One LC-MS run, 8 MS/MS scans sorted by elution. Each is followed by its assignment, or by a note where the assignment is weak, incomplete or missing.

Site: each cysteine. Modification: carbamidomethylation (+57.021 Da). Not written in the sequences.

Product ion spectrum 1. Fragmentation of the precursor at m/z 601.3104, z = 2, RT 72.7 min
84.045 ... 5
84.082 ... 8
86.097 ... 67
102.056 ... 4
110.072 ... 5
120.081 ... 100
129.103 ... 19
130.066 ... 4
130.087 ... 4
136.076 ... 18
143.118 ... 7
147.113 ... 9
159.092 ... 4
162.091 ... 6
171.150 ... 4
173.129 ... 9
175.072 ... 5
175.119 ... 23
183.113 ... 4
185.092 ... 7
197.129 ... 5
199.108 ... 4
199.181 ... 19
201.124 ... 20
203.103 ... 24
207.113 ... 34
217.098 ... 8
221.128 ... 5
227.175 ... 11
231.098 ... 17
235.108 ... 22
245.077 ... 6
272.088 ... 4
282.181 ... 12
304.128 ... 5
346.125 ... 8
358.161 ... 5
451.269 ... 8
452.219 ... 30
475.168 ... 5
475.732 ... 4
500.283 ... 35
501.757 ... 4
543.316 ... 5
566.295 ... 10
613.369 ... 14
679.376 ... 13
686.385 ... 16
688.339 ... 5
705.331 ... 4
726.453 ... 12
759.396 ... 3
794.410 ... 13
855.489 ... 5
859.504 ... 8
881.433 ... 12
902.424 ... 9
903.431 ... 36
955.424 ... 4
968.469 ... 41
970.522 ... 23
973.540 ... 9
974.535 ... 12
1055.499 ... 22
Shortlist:
1) TEDELLPIDR picked at isotope +1 (prob. 0.99)
Fragment ions: 84.045 is imm(E-H2O), 86.097 is imm(L/I), 102.056 is imm(E), 175.119 is y1, 203.103 is a2, 231.098 is b2, 346.125 is b3, 358.161 is internal DEL, 475.168 is b4, 500.283 is y4, 613.369 is y5, 726.453 is y6, 855.489 is y7, 970.522 is y8

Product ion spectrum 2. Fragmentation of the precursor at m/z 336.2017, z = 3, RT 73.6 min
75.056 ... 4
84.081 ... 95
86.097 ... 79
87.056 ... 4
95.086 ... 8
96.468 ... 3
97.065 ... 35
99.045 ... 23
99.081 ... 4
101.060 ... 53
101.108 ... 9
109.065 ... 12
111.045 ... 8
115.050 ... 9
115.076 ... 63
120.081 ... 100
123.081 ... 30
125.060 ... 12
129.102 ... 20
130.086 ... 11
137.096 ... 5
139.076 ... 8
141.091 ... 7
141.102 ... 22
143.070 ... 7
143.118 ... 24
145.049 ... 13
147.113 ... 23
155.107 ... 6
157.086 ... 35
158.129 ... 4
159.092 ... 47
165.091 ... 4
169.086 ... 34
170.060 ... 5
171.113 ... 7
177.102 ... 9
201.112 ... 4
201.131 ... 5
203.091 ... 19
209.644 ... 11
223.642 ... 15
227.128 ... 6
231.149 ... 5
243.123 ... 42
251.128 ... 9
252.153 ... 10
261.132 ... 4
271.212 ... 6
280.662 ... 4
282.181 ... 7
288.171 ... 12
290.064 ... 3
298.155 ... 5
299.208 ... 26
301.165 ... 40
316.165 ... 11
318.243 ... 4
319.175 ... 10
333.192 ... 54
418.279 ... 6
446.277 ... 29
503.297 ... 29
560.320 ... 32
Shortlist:
1) KLGFGGLWK picked at isotope +1 (prob. 0.98)
Fragment ions: 84.081 is imm(K-NH3), 86.097 is imm(L/I), 87.056 is internal GG-CO, 101.108 is a1, 115.050 is internal GG, 120.081 is imm(F), 129.102 is y1-H2O, 130.086 is y1-NH3, 141.102 is b3-H2O^2, 143.118 is internal LG-CO, 147.113 is y1, 159.092 is imm(W), 171.113 is internal LG, 223.642 is b4^2, 252.153 is b5^2, 271.212 is a3, 280.662 is b6^2, 282.181 is b3-NH3, 299.208 is b3, 316.165 is y2-NH3, 333.192 is y2, 418.279 is a4, 446.277 is b4, 503.297 is b5, 560.320 is b6

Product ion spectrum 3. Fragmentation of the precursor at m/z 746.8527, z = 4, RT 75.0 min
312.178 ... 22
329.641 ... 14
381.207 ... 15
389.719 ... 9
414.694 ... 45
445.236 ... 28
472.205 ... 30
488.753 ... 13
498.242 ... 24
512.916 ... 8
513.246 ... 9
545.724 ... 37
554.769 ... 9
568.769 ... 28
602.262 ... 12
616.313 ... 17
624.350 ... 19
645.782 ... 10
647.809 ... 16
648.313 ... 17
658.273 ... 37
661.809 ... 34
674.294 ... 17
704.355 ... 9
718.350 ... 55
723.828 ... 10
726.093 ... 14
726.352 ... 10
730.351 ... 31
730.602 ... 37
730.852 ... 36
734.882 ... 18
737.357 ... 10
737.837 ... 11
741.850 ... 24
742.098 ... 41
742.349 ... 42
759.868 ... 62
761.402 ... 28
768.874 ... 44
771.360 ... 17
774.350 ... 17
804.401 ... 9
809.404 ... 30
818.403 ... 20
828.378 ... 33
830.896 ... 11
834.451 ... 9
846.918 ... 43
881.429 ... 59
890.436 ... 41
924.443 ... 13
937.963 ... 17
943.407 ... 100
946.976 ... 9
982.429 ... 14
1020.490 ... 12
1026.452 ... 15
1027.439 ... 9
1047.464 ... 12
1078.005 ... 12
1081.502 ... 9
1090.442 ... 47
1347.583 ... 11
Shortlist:
1) RQPLEHQSCWLTVGSLM[+15.9949]N[+0.9840]GLCGEHR picked at isotope +2 (prob. 0.90)
Fragment ions: 312.178 is y2, 329.641 is y5^2, 381.207 is b6^2, 414.694 is y7^2, 445.236 is b7^2, 472.205 is y8^2, 488.753 is b8^2, 498.242 is y4, 512.916 is b12^3, 513.246 is b12^3 M+1, 545.724 is y9^2, 568.769 is b9^2, 602.262 is y10^2, 624.350 is b5, 645.782 is y11^2, 658.273 is y5, 661.809 is b10^2, 674.294 is y12^2, 718.350 is b11^2, 723.828 is y13^2, 730.351 is parent-CH4SO^4, 730.602 is parent-CH4SO^4 M+1, 730.852 is parent-CH4SO^4 M+2, 741.850 is parent-H2O^4, 742.098 is parent-NH3^4, 742.349 is y14-CH4SO^2, 759.868 is b12-H2O^2, 761.402 is b6, 768.874 is b12^2, 771.360 is y6, 774.350 is y14^2, 809.404 is b13-H2O^2, 818.403 is b13^2, 828.378 is y7, 830.896 is y15^2, 846.918 is b14^2, 881.429 is b15-H2O^2, 890.436 is b15^2, 937.963 is b16-H2O^2, 943.407 is y8, 946.976 is b16^2, 1020.490 is b17^2, 1047.464 is y18^2, 1078.005 is b18^2, 1090.442 is y9, 1347.583 is y12

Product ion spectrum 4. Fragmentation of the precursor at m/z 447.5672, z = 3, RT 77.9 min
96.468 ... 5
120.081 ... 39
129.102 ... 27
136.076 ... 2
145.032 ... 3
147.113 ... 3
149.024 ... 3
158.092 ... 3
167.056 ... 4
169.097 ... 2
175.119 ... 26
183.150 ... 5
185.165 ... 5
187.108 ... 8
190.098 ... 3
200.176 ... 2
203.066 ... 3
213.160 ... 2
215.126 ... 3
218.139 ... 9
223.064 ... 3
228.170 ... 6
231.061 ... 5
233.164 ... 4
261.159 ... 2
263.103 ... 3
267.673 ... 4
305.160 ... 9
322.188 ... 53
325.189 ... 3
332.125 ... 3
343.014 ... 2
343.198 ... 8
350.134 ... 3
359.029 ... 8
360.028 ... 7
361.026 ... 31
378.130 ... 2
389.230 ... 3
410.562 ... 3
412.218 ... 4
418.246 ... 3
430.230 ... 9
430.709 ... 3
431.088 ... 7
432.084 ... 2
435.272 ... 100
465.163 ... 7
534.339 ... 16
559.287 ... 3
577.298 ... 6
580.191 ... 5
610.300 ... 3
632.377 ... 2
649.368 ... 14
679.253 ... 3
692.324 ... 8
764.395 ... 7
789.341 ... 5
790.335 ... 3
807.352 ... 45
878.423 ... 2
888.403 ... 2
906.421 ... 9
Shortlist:
1) KVN[+0.9840]SFDDVIFR (prob. 0.99)
Fragment ions: 120.081 is imm(F), 158.092 is y1-NH3, 175.119 is y1, 185.165 is internal VI-CO, 200.176 is a2, 203.066 is internal N[+0.9840]S, 213.160 is internal VI, 218.139 is y3^2, 228.170 is b2, 231.061 is internal DD, 233.164 is internal IF-CO, 261.159 is internal IF, 263.103 is internal FD, 267.673 is y4^2, 305.160 is y2-NH3, 322.188 is y2, 325.189 is y5^2, 332.125 is internal N[+0.9840]SF-H2O, 343.198 is b3, 350.134 is internal N[+0.9840]SF, 378.130 is internal FDD, 412.218 is b4-H2O, 418.246 is y3-NH3, 430.230 is b4, 435.272 is y3, 465.163 is internal N[+0.9840]SFD, 534.339 is y4, 559.287 is b5-H2O, 577.298 is b5, 649.368 is y5, 692.324 is b6, 764.395 is y6, 789.341 is b7-H2O, 807.352 is b7, 878.423 is a8, 888.403 is b8-H2O, 906.421 is b8

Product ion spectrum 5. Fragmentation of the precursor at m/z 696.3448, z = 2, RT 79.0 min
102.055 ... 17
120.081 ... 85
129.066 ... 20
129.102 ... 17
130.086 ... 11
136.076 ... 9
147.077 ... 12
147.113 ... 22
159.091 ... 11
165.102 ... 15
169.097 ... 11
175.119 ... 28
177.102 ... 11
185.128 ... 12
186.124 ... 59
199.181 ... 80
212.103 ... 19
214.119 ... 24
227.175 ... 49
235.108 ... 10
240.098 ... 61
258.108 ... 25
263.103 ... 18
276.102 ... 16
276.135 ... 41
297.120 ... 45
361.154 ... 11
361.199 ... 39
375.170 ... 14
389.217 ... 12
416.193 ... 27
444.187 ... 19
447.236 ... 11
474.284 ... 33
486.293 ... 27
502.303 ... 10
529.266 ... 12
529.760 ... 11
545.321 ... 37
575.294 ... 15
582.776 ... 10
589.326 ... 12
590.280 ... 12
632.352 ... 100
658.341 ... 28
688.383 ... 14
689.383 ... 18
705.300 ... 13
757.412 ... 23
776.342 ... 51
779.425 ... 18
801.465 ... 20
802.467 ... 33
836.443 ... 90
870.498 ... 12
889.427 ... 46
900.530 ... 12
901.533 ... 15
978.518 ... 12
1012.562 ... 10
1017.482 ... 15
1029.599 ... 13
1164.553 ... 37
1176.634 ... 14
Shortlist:
1) FDEELVGDPLEK picked at isotope +1 (prob. 0.90)
Fragment ions: 102.055 is imm(E), 120.081 is imm(F), 129.102 is y1-H2O, 130.086 is y1-NH3, 147.113 is y1, 235.108 is a2, 263.103 is b2, 486.293 is y4, 658.341 is y6, 757.412 is y7, 870.498 is y8

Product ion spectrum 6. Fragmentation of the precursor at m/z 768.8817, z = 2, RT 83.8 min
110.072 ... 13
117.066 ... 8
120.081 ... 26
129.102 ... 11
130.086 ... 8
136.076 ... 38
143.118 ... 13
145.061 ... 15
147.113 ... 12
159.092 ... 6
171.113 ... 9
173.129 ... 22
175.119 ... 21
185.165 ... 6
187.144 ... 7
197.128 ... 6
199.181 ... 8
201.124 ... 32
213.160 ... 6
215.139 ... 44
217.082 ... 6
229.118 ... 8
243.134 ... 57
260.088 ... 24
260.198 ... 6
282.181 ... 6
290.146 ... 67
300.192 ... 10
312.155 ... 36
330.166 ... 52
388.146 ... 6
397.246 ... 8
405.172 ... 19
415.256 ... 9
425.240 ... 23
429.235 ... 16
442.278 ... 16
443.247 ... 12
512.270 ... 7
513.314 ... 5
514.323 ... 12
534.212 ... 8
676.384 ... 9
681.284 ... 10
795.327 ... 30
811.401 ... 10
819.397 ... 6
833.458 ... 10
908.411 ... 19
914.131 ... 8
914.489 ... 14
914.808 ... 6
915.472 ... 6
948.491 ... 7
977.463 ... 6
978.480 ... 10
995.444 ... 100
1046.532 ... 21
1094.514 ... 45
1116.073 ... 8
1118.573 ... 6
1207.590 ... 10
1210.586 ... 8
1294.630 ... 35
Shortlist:
1) IESLVSLNFEN[+0.9840]DR (prob. 0.99)
Fragment ions: 120.081 is imm(F), 173.129 is internal SL-CO, 175.119 is y1, 185.165 is internal LV-CO, 201.124 is internal SL, 213.160 is internal LV, 215.139 is a2, 217.082 is internal ES, 243.134 is b2, 282.181 is internal SLV-H2O, 290.146 is y2, 300.192 is internal SLV, 312.155 is b3-H2O, 330.166 is b3, 388.146 is y3-NH3, 405.172 is y3, 415.256 is a4, 425.240 is b4-H2O, 429.235 is internal ESLV, 443.247 is b4, 534.212 is y4, 681.284 is y5, 795.327 is y6, 908.411 is y7, 995.444 is y8, 1094.514 is y9, 1207.590 is y10, 1294.630 is y11

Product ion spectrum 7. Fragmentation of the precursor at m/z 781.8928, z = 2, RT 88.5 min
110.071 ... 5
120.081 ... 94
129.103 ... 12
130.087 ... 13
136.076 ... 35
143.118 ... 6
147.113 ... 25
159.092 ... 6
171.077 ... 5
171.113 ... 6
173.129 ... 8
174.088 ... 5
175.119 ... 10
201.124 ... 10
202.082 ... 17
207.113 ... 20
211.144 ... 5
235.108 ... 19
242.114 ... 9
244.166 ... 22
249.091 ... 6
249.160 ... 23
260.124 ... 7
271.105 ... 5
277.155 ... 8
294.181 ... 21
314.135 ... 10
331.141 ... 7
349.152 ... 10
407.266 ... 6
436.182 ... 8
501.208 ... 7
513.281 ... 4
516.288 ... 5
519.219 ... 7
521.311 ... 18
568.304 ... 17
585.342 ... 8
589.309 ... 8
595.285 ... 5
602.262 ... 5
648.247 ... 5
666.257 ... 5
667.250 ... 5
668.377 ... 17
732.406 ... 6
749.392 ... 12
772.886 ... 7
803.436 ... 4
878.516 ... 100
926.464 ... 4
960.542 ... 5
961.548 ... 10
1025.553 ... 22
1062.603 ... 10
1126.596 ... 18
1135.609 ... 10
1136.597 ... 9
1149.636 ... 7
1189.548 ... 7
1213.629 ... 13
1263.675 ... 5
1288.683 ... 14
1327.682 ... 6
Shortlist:
1) FSNSTM[+15.9949]PLFNLFK picked at isotope +1 (prob. 0.99)
Fragment ions: 120.081 is imm(F), 129.103 is y1-H2O, 130.087 is y1-NH3, 147.113 is y1, 174.088 is internal SN-CO, 202.082 is internal SN, 207.113 is a2, 211.144 is internal PL, 235.108 is b2, 249.091 is internal TM[+15.9949], 277.155 is y2-NH3, 294.181 is y2, 331.141 is b3-H2O, 349.152 is b3, 407.266 is y3, 436.182 is b4, 513.281 is y8^2, 519.219 is b5-H2O, 521.311 is y4, 585.342 is internal PLFNL, 666.257 is b6-H2O, 668.377 is y5, 732.406 is internal PLFNLF, 749.392 is parent-CH4SO^2, 772.886 is parent-NH3^2, 878.516 is y7, 961.548 is y8-CH4SO, 1025.553 is y8, 1062.603 is y9-CH4SO, 1126.596 is y9, 1149.636 is y10-CH4SO, 1213.629 is y10, 1263.675 is y11-CH4SO, 1327.682 is y11

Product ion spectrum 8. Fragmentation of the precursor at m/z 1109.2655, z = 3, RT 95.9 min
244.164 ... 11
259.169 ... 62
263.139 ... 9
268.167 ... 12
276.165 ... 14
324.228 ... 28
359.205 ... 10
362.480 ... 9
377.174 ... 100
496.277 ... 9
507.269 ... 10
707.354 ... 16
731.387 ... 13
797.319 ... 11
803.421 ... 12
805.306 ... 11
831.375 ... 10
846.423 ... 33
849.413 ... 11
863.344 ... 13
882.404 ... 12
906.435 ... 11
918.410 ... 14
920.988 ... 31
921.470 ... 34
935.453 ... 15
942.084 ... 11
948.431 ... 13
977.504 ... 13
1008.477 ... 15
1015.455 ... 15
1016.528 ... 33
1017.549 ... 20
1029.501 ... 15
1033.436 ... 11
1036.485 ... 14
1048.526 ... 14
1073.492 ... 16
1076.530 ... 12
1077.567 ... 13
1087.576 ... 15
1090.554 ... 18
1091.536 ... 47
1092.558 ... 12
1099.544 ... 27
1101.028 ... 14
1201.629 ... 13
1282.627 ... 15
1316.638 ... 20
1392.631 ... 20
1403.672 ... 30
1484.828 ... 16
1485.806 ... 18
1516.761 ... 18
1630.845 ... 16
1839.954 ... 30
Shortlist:
1) EALAIQAFGQ[+0.9840]ALSALPIIISDNAGLDGADLVTR picked at isotope +1 (prob. 0.35)
2) EALAIQ[+0.9840]AFGQALSALPIIISDNAGLDGADLVTR picked at isotope +1 (prob. 0.30)
3) EALAIQAFGQALSALPIIISDNAGLDGADLVTR picked at isotope +2 (prob. 0.25)
Fragment ions, assuming the first: 276.165 is y2, 324.228 is internal LPI, 846.423 is y8, 1016.528 is y10, 1087.576 is y11, 1201.629 is y12, 1316.638 is y13, 1403.672 is y14, 1485.806 is b15, 1516.761 is y15, 1839.954 is y18

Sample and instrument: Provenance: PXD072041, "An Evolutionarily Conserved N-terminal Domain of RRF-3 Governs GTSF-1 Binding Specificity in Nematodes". Species in the dataset: Caenorhabditis briggsae and Pristionchus pacificus. The study tests whether the nematode GTSF-1 binds the RNA-dependent RNA polymerase RRF-3, rather than PIWI, across nematode species, and maps the binding domain. Immunoprecipitation with mass spectrometry of GTSF-1 from gravid adult lysates of C. briggsae and P. pacificus was compared with rabbit IgG control pull-downs or gtsf-1 deletion animals, with 4 biological replicates. Conditions of this sample: material: whole animals (gravid adults); genotype: wild type; treatment: IgG control (rabbit IgG); time: adult; extract: immunoprecipitation. The protease used was trypsin. The spectra come from Q Exactive Plus, and fragmentation was by HCD.